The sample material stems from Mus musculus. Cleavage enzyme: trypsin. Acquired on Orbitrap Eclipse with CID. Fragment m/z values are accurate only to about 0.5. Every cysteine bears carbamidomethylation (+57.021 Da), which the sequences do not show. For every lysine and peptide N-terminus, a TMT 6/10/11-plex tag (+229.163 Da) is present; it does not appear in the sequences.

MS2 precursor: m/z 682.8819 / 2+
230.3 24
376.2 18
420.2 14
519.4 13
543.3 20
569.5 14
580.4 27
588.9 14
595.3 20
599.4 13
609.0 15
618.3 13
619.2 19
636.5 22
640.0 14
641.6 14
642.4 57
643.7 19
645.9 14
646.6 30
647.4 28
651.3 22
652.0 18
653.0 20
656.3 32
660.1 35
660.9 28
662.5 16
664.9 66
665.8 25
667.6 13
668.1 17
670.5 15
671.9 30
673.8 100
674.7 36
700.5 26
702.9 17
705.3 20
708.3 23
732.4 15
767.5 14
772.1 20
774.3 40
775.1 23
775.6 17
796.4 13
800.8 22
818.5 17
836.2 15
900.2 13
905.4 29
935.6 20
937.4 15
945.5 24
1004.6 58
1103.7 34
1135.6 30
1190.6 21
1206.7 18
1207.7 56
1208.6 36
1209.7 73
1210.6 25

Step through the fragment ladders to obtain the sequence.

The precursor at m/z 682.8819, charge 2+, has a neutral mass of 1363.749 Da.

y ladder, starting at 19.018 for water plus a proton, read from the C-terminus:
y(n) 705.3: +686.3 = an open gap
y(n) 818.5: +113.2 = L/I
y(n) 1004.6: +186.1 = perhaps W, or A + D, or E + G, or S + V (order unknown)
MH+ minus the last y ion: 360.2 = M with the terminal +229.16

b ladder, starting at 1.007 for a proton, read from the N-terminus:
b(n) 660.1: +659.1 = an open gap
b(n) 774.3: +114.2 = N
b(n) 905.4: +131.1 = M
b(n) 1103.7: +198.3 = perhaps P + T, or V + V (order unknown)
b(n) 1190.6: +86.9 = S
Subtract the last b ion from the whole peptide (MH+, less water): 156.1 = R

Putting the steps together: M(186.1 Da)LNM(198.3 Da)SR. This is not a full sequence. L = Leu or Ile.

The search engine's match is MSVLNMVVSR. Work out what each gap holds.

Gap 186.1 -> SV (186.100)
Gap 198.3 -> VV (198.137)
Total: 1363.752 Da calculated, 1363.749 Da from the precursor.

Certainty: firm, 99%
Marked peaks:
prec-H2O 2+: 673.8
y9: 1004.6
b4-H2O: 642.4
b5: 774.3
b4: 660.1
b8: 1103.7
b6: 905.4
b9: 1190.6
y6: 705.3
y7: 818.5
a2: 420.2
a3: 519.4